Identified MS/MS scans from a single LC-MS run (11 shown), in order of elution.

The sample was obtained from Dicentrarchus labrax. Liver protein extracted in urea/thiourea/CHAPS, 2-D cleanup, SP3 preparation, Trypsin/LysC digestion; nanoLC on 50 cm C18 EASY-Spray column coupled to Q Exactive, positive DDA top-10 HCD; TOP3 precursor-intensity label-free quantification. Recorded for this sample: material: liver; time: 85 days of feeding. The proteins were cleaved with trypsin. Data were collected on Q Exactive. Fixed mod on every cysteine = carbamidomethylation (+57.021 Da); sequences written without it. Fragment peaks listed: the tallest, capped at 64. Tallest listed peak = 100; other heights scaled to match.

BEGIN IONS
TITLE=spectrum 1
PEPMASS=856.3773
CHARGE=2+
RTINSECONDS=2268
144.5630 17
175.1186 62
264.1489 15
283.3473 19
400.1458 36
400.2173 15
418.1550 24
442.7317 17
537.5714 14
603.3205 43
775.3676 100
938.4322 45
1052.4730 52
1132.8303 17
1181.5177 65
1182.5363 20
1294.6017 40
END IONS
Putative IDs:
* TGSGDIENYGDSNQVR	very likely
PTMs: none
Precursor mass error: -2.6 ppm
Bond coverage: 7 of 15
Labelled peaks:
m/z 775.37: y7+
m/z 1181.52: y10+
m/z 175.12: y1+
m/z 1052.47: y9+
m/z 938.43: y8+
m/z 603.32: y5+
m/z 1294.60: y11+
m/z 400.15: b5-H2O+
m/z 418.16: b5+

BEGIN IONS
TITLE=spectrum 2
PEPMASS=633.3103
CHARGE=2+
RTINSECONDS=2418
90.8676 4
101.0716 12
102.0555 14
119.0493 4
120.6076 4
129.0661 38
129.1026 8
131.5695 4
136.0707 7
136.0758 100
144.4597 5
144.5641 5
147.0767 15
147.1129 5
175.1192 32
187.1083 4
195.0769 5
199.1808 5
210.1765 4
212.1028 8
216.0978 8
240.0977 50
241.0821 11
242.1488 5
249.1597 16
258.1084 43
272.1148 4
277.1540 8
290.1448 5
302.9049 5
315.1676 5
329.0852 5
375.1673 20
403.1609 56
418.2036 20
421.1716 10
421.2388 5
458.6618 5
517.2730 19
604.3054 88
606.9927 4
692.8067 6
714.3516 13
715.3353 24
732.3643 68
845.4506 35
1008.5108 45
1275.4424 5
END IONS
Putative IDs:
* EQYLQSVQDR	near certain
PTMs: none
Precursor mass error: +1.0 ppm
Bond coverage: 8 of 9
Labelled peaks:
m/z 136.08: Y immonium
m/z 604.31: y5+
m/z 732.36: y6+
m/z 403.16: b3-H2O+
m/z 240.10: b2-H2O+
m/z 1008.51: y8+
m/z 258.11: b2+
m/z 845.45: y7+
m/z 175.12: y1+
m/z 715.34: y6-NH3+
m/z 418.20: y3+
m/z 517.27: y4+
m/z 249.16: YL-CO internal
m/z 102.06: a1+
m/z 714.35: y6-H2O+
m/z 101.07: Q immonium
m/z 241.08: b2-NH3+
m/z 421.17: b3+
m/z 277.15: YL internal
m/z 216.10: QS internal
m/z 290.14: y2+
m/z 315.17: QSV internal
m/z 242.15: LQ internal
m/z 187.11: SV internal

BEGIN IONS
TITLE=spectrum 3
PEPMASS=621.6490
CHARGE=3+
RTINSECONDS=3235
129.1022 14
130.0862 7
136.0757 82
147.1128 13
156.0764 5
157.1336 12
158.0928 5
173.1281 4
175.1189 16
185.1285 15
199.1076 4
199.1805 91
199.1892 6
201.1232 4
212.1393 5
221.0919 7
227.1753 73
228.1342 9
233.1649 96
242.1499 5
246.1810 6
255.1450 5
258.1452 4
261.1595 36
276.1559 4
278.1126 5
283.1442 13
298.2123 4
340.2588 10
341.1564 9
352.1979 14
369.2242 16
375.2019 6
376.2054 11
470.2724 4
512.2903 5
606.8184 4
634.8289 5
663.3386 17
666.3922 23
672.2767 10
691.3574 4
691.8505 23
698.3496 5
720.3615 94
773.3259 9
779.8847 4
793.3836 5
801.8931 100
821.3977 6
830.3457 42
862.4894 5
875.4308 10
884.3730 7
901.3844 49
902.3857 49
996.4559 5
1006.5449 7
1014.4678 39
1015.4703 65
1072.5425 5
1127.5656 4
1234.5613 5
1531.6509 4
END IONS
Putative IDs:
* LFYGGGGGMGSGRPVTPPR	near certain
PTMs: none
Precursor mass error: -0.3 ppm
Bond coverage: 11 of 18
Labelled peaks:
m/z 801.89: y17++
m/z 233.16: a2+
m/z 720.36: y16++
m/z 136.08: Y immonium
m/z 261.16: b2+
m/z 666.39: y6+
m/z 691.85: y15++
m/z 663.34: y14++
m/z 369.22: y3+
m/z 175.12: y1+
m/z 352.20: y3-NH3+
m/z 875.43: y18++
m/z 1006.54: y10-NH3+
m/z 221.09: YG internal
m/z 158.09: y1-NH3+
m/z 512.29: y10++
m/z 862.49: y8-NH3+
m/z 278.11: YGG internal
m/z 634.83: y13++
m/z 255.15: y2-NH3+
m/z 793.38: y17-NH3++
m/z 199.11: TP internal
m/z 470.27: y4+
m/z 201.12: VT internal
m/z 173.13: VT-CO internal
Apparently also in the isolation window: LIIAGTSCYSR (2+, m/z 620.82): b2+ 227.18, b3+ 340.26, y5+ 672.28, y6+ 773.33, y7+ 830.35, y8+ 901.38, y9+ 1014.47

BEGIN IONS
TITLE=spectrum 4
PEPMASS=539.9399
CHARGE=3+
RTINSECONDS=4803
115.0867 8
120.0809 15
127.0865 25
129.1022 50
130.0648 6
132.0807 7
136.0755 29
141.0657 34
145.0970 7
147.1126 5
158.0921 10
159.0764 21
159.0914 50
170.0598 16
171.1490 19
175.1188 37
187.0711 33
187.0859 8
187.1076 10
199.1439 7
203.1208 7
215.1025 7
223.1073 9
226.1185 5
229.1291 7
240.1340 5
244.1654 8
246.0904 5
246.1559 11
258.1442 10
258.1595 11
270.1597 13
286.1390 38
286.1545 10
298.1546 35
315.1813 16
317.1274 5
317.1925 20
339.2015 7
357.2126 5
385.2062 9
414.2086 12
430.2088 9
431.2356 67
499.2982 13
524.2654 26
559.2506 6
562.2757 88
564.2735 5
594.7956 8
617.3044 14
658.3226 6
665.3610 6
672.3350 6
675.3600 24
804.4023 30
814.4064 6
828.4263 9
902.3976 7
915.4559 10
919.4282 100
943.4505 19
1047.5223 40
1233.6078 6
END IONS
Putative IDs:
* ADVVWKDEIMNAAR	near certain
PTMs: none
Precursor mass error: -0.1 ppm
Bond coverage: 12 of 13
Labelled peaks:
m/z 919.43: y8+
m/z 562.28: y5+
m/z 431.24: y4+
m/z 159.09: W immonium
m/z 1047.52: y9+
m/z 286.14: b3+
m/z 175.12: y1+
m/z 187.07: b2+
m/z 804.40: y7+
m/z 524.27: y9++
m/z 675.36: y6+
m/z 159.08: a2+
m/z 317.19: y3+
m/z 943.45: b8+
m/z 171.15: VV-CO internal
m/z 315.18: WK internal
m/z 617.30: y10++
m/z 414.21: y4-NH3+
m/z 258.16: VW-CO internal
m/z 246.16: y2+
m/z 187.11: DV-CO internal
m/z 915.46: a8+
m/z 286.15: VW internal
m/z 258.14: a3+
m/z 158.09: y1-NH3+
m/z 430.21: WKD internal
m/z 385.21: b4+
m/z 229.13: y2-NH3+
m/z 215.10: DV internal
m/z 199.14: VV internal
m/z 902.40: y8-NH3+
m/z 1233.61: y10+
m/z 814.41: b7+
m/z 559.25: WKDE internal
m/z 246.09: MN internal
m/z 357.21: a4+
m/z 317.13: MNA internal

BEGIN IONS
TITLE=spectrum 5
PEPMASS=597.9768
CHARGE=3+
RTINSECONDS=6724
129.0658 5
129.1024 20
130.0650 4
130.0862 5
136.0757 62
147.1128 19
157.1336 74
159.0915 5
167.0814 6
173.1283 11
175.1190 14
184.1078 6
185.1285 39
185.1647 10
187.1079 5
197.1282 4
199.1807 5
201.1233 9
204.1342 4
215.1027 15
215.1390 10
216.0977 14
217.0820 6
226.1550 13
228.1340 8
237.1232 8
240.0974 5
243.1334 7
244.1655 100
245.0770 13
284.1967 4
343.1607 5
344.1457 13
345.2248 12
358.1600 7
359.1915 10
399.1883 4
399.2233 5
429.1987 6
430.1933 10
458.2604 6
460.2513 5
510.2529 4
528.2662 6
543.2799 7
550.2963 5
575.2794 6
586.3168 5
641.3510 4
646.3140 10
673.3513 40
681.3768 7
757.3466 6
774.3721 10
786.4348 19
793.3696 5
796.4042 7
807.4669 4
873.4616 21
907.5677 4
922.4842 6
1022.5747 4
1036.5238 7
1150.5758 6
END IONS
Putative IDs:
* LEYVTELAVQADDGLR	very likely
PTMs: none
Precursor mass error: +2.0 ppm
Bond coverage: 7 of 15
Labelled peaks:
m/z 136.08: Y immonium
m/z 175.12: y1+
m/z 345.22: y3+
m/z 774.37: y7+
m/z 646.31: y6+
m/z 215.14: a2+
m/z 243.13: b2+
m/z 757.35: y7-NH3+
m/z 575.28: y5+
m/z 460.25: y4+

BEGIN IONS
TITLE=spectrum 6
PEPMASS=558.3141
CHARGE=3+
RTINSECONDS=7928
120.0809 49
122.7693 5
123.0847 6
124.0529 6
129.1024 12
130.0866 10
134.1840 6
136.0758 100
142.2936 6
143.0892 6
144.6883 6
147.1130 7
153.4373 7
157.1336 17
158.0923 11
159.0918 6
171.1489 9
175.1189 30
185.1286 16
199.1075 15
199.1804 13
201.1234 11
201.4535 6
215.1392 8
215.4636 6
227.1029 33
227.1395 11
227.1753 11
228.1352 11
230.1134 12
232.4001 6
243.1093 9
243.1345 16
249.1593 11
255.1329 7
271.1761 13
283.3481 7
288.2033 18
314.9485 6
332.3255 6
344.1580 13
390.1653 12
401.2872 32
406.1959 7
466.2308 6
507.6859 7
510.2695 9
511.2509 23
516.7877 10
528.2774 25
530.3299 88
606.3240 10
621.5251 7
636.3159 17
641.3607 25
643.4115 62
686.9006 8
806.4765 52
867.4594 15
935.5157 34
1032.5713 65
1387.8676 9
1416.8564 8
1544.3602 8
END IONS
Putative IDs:
* IATQNLPEYLELLR	near certain
PTMs: none
Precursor mass error: +0.5 ppm
Bond coverage: 10 of 13
Labelled peaks:
m/z 136.08: Y immonium
m/z 530.33: y4+
m/z 1032.57: y8+
m/z 643.41: y5+
m/z 806.48: y6+
m/z 935.52: y7+
m/z 227.10: PE internal
m/z 401.29: y3+
m/z 175.12: y1+
m/z 641.36: b6+
m/z 528.28: b5+
m/z 511.25: b5-NH3+
m/z 288.20: y2+
m/z 157.13: a2+
m/z 185.13: b2+
m/z 243.13: LE internal
m/z 199.11: PE-CO internal
m/z 867.46: b8+
m/z 344.16: TQN internal
m/z 199.18: LL-CO internal
m/z 271.18: y2-NH3+
m/z 390.17: PEY internal
m/z 230.11: TQ internal
m/z 228.14: NL internal
m/z 158.09: y1-NH3+
m/z 227.18: LL internal
m/z 516.79: y8++
m/z 243.11: QN internal
m/z 510.27: b5-H2O+
m/z 215.14: LE-CO internal
m/z 406.20: EYL internal

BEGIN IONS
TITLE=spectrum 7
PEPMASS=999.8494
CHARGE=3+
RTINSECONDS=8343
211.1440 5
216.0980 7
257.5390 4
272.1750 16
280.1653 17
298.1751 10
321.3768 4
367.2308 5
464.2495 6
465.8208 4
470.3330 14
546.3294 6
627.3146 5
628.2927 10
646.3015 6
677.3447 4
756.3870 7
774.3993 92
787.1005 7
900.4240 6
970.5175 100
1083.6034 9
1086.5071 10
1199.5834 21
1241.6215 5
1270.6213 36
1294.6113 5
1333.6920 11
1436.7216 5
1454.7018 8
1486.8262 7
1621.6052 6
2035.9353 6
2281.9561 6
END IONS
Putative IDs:
* WITSGEGHFAIAPSPLSYIPVPGSGLTDK	very likely
PTMs: none
Precursor mass error: -0.7 ppm
Bond coverage: 9 of 28
Labelled peaks:
m/z 970.52: y10+
m/z 774.40: y8+
m/z 1270.62: b12+
m/z 1199.58: b11+
m/z 280.17: SPL-H2O internal
m/z 272.18: a2+
m/z 1333.69: y13+
m/z 298.18: SPL internal
m/z 1086.51: b10+
m/z 1083.60: y11+
m/z 1454.70: b14+
m/z 756.39: y8-H2O+
m/z 211.14: PL internal
m/z 677.34: y7+

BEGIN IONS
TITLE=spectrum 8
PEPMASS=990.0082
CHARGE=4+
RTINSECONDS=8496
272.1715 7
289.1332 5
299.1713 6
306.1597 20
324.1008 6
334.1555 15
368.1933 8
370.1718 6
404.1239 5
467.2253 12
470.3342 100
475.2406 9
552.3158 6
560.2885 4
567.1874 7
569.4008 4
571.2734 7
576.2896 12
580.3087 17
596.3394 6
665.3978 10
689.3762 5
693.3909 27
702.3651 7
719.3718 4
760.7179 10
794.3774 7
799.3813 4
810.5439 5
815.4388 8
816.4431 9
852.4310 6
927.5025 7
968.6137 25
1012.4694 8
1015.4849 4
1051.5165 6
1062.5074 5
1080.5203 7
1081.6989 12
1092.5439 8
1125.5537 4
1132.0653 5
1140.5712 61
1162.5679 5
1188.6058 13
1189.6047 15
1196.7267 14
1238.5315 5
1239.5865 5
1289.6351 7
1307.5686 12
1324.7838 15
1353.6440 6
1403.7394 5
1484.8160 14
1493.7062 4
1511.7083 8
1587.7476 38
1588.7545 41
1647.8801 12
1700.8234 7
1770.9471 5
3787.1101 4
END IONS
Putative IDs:
* LSSEATLNTYVQLGSLPPSGQILPHNNLCYITGWGR	very likely
PTMs: only the fixed ones
Precursor mass error: +3.7 ppm
Bond coverage: 13 of 35
Labelled peaks:
m/z 1140.57: y20++
m/z 1588.75: y13+ isotope
m/z 1587.75: y13+
m/z 580.31: PPSGQI internal
m/z 1188.61: y21-NH3++
m/z 576.29: y5+
m/z 467.23: PPSGQ internal
m/z 760.72: y20+++
m/z 475.24: y4+
m/z 1012.47: y8+
m/z 794.38: y13++
m/z 1289.64: b12-H2O+
m/z 571.27: b6-H2O+
m/z 1700.82: y14+
m/z 1080.52: b10+
m/z 702.37: b7+
m/z 1353.64: y11+
m/z 596.34: PSGQIL internal
m/z 299.17: QLG internal
m/z 852.43: y7+
m/z 370.17: PSGQ internal
m/z 1062.51: b10-H2O+
m/z 1132.07: y20-NH3++
m/z 1162.57: b11-NH3+
m/z 1239.59: y10+
m/z 689.38: y6+
m/z 1125.55: y9+
m/z 799.38: b8-NH3+

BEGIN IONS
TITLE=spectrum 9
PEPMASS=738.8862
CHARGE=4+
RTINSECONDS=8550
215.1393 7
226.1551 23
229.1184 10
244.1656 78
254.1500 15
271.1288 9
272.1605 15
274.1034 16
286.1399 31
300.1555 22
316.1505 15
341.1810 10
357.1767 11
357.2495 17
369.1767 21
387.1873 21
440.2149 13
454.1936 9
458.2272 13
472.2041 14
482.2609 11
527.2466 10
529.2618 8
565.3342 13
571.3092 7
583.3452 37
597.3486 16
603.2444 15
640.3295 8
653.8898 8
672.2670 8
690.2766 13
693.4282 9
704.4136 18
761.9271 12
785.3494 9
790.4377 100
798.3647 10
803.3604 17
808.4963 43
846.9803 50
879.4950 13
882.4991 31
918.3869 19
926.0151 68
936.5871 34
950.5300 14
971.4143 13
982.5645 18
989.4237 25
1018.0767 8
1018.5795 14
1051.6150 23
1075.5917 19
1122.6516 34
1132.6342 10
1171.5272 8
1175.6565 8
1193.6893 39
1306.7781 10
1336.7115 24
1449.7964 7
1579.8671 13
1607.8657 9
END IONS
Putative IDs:
* ADLGDMSLDALSALGDTLAADKPKPELPK	near certain
PTMs: none
Precursor mass error: -0.2 ppm
Bond coverage: 23 of 28
Labelled peaks:
m/z 790.44: y15++
m/z 244.17: y2+
m/z 926.02: y18++
m/z 846.98: y16++
m/z 808.50: y7+
m/z 1193.69: y11+
m/z 583.35: y5+
m/z 1122.65: y10+
m/z 936.59: y8+
m/z 882.50: y17++
m/z 286.14: DLG internal
m/z 989.42: b10+
m/z 226.16: y2-H2O+
m/z 1051.62: y9+
m/z 300.16: b3+
m/z 387.19: SLDA internal
m/z 1075.59: y21++
m/z 918.39: b9+
m/z 982.56: y19++
m/z 704.41: y13++
m/z 357.25: y3+
m/z 803.36: b8+
m/z 274.10: GDT internal
m/z 597.35: y11++
m/z 316.15: SLD internal
m/z 603.24: b6+
m/z 272.16: a3+
m/z 472.20: b5+
m/z 1018.58: y20++ isotope
m/z 690.28: b7+
m/z 1579.87: y15+
m/z 565.33: y5-H2O+
m/z 971.41: b10-H2O+
m/z 761.93: y14++
m/z 357.18: b4+
m/z 341.18: DKP internal
m/z 229.12: DL internal
m/z 1306.78: y12+
m/z 785.35: b8-H2O+
m/z 454.19: b5-H2O+
m/z 693.43: y6-H2O+
m/z 1171.53: b12-H2O+
m/z 1018.08: y20++
m/z 672.27: b7-H2O+
m/z 653.89: y12++
m/z 1175.66: y23++
m/z 215.14: TL internal

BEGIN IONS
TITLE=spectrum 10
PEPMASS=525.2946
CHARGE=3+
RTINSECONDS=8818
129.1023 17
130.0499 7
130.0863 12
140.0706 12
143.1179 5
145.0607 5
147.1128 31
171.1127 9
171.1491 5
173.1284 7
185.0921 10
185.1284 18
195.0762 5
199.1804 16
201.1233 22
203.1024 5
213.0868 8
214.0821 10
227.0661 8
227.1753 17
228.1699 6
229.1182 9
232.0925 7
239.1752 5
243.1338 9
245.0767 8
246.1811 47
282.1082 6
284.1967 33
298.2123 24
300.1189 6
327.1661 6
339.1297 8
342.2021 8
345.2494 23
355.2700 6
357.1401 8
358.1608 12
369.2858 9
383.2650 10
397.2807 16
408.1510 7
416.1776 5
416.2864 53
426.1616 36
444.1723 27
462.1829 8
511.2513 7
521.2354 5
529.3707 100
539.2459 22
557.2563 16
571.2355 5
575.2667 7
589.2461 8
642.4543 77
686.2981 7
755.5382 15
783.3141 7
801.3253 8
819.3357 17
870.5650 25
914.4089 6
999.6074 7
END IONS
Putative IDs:
* ETSGSLEDLLLAVVK	near certain
PTMs: none
Precursor mass error: +0.6 ppm
Bond coverage: 10 of 14
Labelled peaks:
m/z 529.37: y5+
m/z 642.45: y6+
m/z 416.29: y4+
m/z 246.18: y2+
m/z 284.20: LAV internal
m/z 147.11: y1+
m/z 444.17: b5-H2O+
m/z 870.57: y8+
m/z 298.21: LLA internal
m/z 345.25: y3+
m/z 201.12: SL internal
m/z 185.13: LA internal
m/z 227.18: LL internal
m/z 819.34: b8+
m/z 129.10: y1-H2O+
m/z 199.18: LL-CO internal
m/z 557.26: b6-H2O+
m/z 397.28: LLAV internal
m/z 755.54: y7+
m/z 130.09: y1-NH3+
m/z 358.16: LED internal
m/z 214.08: SGS-H2O internal
m/z 383.27: LAVV internal
m/z 229.12: DL internal
m/z 171.11: AV internal
m/z 243.13: LE internal
m/z 245.08: ED internal
m/z 462.18: b5+
m/z 213.09: b2-H2O+
m/z 227.07: ED-H2O internal
m/z 801.33: b8-H2O+
m/z 357.14: b4-H2O+
m/z 342.20: DLL internal
m/z 232.09: SGS internal
m/z 173.13: y3++
m/z 575.27: b6+
m/z 999.61: y9+
m/z 686.30: b7-H2O+
m/z 300.12: b3-H2O+
m/z 914.41: b9-H2O+
m/z 228.17: y2-H2O+
m/z 145.06: SG internal
m/z 143.12: AV-CO internal
m/z 203.10: a2+

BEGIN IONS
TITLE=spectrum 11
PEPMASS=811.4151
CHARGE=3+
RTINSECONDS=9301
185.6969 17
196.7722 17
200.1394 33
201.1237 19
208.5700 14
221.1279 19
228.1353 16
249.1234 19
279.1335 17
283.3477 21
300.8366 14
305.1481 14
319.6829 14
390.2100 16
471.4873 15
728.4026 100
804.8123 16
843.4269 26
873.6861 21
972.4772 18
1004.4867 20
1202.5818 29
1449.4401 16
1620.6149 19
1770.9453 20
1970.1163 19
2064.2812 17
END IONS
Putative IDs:
* NIFQMLQELLVMEDPLQSQR	very likely
PTMs: none
Precursor mass error: -0.2 ppm
Bond coverage: 7 of 19
Labelled peaks:
m/z 728.40: y6+
m/z 200.14: a2+
m/z 1202.58: y10+
m/z 843.43: y7+
m/z 1004.49: b8+
m/z 972.48: y8+
m/z 390.21: y3+
m/z 228.14: b2+